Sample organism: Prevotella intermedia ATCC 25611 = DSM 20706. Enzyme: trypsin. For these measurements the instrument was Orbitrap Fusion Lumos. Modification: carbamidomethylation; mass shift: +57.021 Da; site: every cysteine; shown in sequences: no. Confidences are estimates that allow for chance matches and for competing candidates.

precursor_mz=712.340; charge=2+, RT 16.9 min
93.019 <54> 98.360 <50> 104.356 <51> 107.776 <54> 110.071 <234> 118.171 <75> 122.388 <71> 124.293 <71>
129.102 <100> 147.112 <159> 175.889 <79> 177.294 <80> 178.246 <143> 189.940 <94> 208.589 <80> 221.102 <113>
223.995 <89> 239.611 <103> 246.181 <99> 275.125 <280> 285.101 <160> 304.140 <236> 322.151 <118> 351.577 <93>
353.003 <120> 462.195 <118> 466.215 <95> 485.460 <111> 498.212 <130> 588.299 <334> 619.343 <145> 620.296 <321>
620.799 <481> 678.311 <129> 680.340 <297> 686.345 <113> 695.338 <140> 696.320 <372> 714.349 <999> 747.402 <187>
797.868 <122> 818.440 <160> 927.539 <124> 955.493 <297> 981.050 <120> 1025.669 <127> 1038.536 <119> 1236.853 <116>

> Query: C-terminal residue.
Residue: lysine (K).

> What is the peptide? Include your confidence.
* SPHM[Oxidation]HAQTSNAVK (99%)

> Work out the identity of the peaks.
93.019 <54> [none] 98.360 <50> [none] 104.356 <51> [none] 107.776 <54> [none] 110.071 <234> [imm(H)] 118.171 <75> [none] 122.388 <71> [none] 124.293 <71> [none]
129.102 <100> [y1-H2O] 147.112 <159> [y1] 175.889 <79> [none] 177.294 <80> [none] 178.246 <143> [none] 189.940 <94> [none] 208.589 <80> [none] 221.102 <113> [none]
223.995 <89> [none] 239.611 <103> [none] 246.181 <99> [y2] 275.125 <280> [none] 285.101 <160> [none] 304.140 <236> [b3-H2O] 322.151 <118> [b3] 351.577 <93> [none]
353.003 <120> [none] 462.195 <118> [none] 466.215 <95> [none] 485.460 <111> [none] 498.212 <130> [none] 588.299 <334> [y11-CH4SO++] 619.343 <145> [y6] 620.296 <321> [y11++]
620.799 <481> [y11++ M+1] 678.311 <129> [none] 680.340 <297> [parent-CH4SO++] 686.345 <113> [none] 695.338 <140> [none] 696.320 <372> [none] 714.349 <999> [none] 747.402 <187> [y7]
797.868 <122> [none] 818.440 <160> [y8] 927.539 <124> [none] 955.493 <297> [y9] 981.050 <120> [none] 1025.669 <127> [none] 1038.536 <119> [y10-CH4SO] 1236.853 <116> [none]

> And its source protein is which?
Peptidase (CTM50_07805, A0A246EVP6), residues 42 to 54; the same sequence is also encoded elsewhere (other genes: 4).